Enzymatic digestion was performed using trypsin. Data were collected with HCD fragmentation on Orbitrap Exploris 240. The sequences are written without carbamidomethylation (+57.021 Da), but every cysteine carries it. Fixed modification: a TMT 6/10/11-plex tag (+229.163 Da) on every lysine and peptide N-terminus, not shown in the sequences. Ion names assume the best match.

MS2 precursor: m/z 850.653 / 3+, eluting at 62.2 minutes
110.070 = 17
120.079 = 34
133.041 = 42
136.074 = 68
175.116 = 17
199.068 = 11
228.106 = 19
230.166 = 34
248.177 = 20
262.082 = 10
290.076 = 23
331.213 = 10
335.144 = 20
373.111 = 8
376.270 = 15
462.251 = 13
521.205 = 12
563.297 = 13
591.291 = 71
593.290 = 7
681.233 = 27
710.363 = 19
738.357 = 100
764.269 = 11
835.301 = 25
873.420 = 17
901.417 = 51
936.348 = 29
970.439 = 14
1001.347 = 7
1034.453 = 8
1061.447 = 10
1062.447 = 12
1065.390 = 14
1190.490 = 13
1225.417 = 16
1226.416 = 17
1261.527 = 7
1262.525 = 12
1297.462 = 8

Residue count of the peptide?
Its length is 18 residues.

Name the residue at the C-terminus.
R, arginine.

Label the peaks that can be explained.
y(1) +R at 175.116; y(2) +C at 335.144; y(4) +GE at 521.205; y(5) +C at 681.233; b(1) +T at 331.213; b(2) +M at 462.251; b(3) +E at 591.291; b(4) +F at 738.357; b(5) +Y at 901.417; b(6) +C at 1061.447; b(7) +E at 1190.490; b(8) +A at 1261.527; y(6)-64 at 764.269; y(7)-64 at 835.301; y(8)-64 at 936.348; y(9)-64 at 1065.390; y(10)-64 at 1225.417; a(3) at 563.297; a(4) at 710.363; a(5) at 873.420; internal CE-28 at 262.082; internal CE at 290.076; imm F at 120.079; imm C(cam) at 133.041; imm Y at 136.074; tag ion at 230.166; b(6) M+1 at 1062.447; y(10)-64 M+1 at 1226.416

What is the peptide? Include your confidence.
#1 TMEFYCEACETAM[Oxidation]CGECR: 99%